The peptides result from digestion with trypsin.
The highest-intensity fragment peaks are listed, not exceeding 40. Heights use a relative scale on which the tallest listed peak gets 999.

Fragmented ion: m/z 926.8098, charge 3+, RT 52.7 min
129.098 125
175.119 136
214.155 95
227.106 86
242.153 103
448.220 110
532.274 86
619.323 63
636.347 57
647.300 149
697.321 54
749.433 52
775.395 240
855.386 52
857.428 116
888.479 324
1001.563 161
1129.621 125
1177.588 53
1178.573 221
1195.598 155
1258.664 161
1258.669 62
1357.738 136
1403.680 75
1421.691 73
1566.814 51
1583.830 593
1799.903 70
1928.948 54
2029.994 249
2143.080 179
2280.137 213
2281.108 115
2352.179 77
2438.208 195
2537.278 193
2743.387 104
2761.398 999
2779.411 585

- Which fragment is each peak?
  {"175.119": "y1", "532.274": "y4", "647.300": "y5", "775.395": "y6", "888.479": "y7", "1001.563": "y8", "1129.621": "y9", "1258.664": "y10", "1357.738": "y11", "1583.830": "y13", "1799.903": "y15", "1928.948": "y16", "2029.994": "y17", "2143.080": "y18", "2280.137": "y19", "2438.208": "y21", "2537.278": "y22", "242.153": "b2", "636.347": "b6", "749.433": "b7", "1195.598": "b11", "1421.691": "b13", "1566.814": "y13-NH3", "619.323": "b6-NH3", "1177.588": "b11-H2O", "1178.573": "b11-NH3", "1403.680": "b13-H2O", "214.155": "a2"}

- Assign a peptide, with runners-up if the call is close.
  QLVSAHLTETDPEVEQIIKDEIDR - 99%

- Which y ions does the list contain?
  y1, y4, y5, y6, y7, y8, y9, y10, y11, y13, y15, y16, y17, y18, y19, y21 and y22.

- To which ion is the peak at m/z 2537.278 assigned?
  The annotation at m/z 2537.278 is y22, which stands for the last 22 residues (VSAHLTETDPEVEQIIKDEIDR), charge 1+.